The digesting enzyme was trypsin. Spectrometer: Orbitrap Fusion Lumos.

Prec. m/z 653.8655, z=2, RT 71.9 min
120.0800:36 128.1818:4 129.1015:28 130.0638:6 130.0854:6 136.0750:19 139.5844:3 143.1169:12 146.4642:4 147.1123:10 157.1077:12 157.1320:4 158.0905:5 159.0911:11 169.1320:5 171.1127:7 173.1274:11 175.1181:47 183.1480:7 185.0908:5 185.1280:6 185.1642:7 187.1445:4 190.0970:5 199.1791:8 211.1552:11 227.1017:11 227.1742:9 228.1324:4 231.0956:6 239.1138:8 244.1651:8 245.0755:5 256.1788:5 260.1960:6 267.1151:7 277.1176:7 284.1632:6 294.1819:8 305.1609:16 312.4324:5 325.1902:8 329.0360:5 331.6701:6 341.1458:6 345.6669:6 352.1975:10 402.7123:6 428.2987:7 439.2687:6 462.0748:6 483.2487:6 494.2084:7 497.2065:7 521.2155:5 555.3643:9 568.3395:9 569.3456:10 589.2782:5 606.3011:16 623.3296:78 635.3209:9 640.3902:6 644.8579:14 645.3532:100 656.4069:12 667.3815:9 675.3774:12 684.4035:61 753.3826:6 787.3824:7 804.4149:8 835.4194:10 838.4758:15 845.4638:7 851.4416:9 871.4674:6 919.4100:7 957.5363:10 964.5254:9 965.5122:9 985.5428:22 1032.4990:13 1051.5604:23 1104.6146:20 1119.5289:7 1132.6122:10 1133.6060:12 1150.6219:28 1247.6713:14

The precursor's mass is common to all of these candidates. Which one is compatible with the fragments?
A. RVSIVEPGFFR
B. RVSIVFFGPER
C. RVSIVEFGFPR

A; RVSIVEPGFFR. Matched b and y ions: 12 for A, 8 for B and 10 for C.

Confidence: almost certain
Peak annotations: {"175.12": "y1", "623.33": "y5", "851.44": "y7", "964.53": "y8", "1051.56": "y9", "1150.62": "y10", "256.18": "b2", "555.36": "b5", "684.40": "b6", "838.48": "b8", "985.54": "b9", "1132.61": "b10", "157.11": "y1-H2O", "158.09": "y1-NH3", "305.16": "y2-NH3", "606.30": "y5-NH3", "1133.61": "y10-NH3", "439.27": "b4-NH3", "667.38": "b6-NH3", "656.41": "a6", "1104.61": "a10", "644.86": "p-H2O²⁺", "645.35": "p-NH3²⁺", "227.10": "int EP", "120.08": "immonium F"}